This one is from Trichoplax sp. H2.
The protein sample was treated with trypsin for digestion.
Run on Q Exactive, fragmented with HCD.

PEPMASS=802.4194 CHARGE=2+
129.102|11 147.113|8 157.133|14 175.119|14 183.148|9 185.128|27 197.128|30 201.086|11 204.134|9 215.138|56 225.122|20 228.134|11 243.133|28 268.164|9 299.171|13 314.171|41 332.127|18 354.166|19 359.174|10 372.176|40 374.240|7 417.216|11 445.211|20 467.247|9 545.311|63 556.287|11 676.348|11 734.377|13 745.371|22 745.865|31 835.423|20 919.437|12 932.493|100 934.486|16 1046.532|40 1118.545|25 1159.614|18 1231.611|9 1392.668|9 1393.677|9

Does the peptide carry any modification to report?
No reportable modification.

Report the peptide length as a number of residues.
Residue count: 14.

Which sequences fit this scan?
1. IAEMLNPTFNANLR (0.99)

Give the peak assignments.
175.119 = y(1), 932.493 = y(8), 1046.532 = y(9), 1159.614 = y(10), 185.128 = b(2), 314.171 = b(3), 445.211 = b(4), 157.133 = a(2), 417.216 = a(4), 299.171 = ANL internal, 332.127 = AEM internal, 359.174 = MLN internal
Looks chimeric with: EIEIAQNEMPGLMK/2 at m/z 801.89, with 147.113 = y(1), 243.133 = b(2), 372.176 = b(3), 545.311 = y(5), 676.348 = y(6), 919.437 = y(8), 1231.611 = y(11)